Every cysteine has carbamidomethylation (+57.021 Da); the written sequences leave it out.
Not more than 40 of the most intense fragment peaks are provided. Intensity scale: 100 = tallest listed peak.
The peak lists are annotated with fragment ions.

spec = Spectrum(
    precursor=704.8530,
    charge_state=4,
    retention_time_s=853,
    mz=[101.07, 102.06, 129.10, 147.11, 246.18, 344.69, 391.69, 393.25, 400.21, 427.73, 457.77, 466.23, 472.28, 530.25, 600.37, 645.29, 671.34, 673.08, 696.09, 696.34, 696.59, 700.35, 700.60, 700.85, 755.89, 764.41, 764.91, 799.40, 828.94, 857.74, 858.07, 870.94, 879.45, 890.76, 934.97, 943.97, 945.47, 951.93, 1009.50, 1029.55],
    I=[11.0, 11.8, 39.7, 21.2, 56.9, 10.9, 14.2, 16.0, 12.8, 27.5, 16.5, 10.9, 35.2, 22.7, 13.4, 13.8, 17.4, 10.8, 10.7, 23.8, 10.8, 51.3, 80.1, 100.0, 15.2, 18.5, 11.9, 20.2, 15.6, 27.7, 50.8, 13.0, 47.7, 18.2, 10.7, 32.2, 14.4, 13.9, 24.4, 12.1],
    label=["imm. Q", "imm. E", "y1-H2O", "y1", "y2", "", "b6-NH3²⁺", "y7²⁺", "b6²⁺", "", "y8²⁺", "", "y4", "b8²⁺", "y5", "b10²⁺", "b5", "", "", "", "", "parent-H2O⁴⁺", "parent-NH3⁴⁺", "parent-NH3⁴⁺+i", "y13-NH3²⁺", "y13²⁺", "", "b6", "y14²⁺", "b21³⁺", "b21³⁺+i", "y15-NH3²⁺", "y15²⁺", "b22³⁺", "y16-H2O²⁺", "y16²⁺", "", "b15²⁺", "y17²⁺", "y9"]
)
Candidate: RKQEEQMETEQQNKDEGKKPEVK
Estimated confidence: very high
Modified residues: none
Molecular formula: C115H194N36O44S
Monoisotopic mass: 2815.3770 Da
Matched intensity: 87%
Source protein: PC4 and SFRS1-interacting protein (PSIP1, O75475)
Organism: Homo sapiens
Observed mass: 2815.383 Da

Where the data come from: The sample is from Homo sapiens. Experimental condition: extract: whole proteome; method: triplex SILAC (light/medium/heavy), basic reversed-phase fractionation, Q Exactive; silac mix: light DMSO, medium lenalidomide 1 uM, heavy lenalidomide 10 uM; fraction: 04. Cleavage enzyme: trypsin. Peptides were fragmented with HCD.